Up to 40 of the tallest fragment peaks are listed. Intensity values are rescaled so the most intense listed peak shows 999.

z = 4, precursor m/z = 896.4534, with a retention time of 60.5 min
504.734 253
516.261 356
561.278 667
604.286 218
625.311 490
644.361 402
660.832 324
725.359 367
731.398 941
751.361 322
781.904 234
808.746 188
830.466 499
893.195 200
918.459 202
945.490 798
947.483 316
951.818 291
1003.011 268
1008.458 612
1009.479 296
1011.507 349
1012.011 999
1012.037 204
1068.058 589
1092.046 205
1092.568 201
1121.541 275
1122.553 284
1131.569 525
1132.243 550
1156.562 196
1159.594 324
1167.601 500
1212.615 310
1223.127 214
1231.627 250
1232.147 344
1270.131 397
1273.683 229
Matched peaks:
y5+ 516.26
y6+ 644.36
y7+ 731.40
y8+ 830.47
y9+ 945.49
y11+ 1159.59
y17++ 947.48
y18++ 1011.51
y19++ 1068.06
y21++ 1167.60
y22++ 1231.63
b6+ 751.36
b8+ 1008.46
b8++ 504.73
b9+ 1121.54
b9++ 561.28
b10++ 625.31
b11++ 660.83
b18++ 1092.05
b20++ 1212.62
b20+++ 808.75
b21++ 1270.13
b23+++ 918.46
b29+++ 1131.57
y18-NH3++ 1003.01
y22-NH3++ 1223.13
b9+ 13C 1122.55
Interpretation: LHEEEIQELQAQIQEQHVQIDVDVSKPDLTA
Confidence: confident, 99%
PTMs: none | Formula: C154H248N42O56 | Calculated mass: 3581.7849 Da | Intensity explained: 72% | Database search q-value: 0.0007 | Precursor neutral mass: 3581.784 Da | Specificity: one end was not made by the enzyme | Residues the ladder does not order: L1-I6, Q7-E8, E15-V18, Q19-I20, P27-L29, T30-A31

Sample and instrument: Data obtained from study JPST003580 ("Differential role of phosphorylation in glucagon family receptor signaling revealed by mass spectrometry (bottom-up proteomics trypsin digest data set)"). The sample derives from Homo sapiens. Sample details: strain: FreeStyle 293-F; material: cells; treatment: biotinylated GCGR antagonist; dose: 1 µM; time: 10 min. The digest was prepared with trypsin.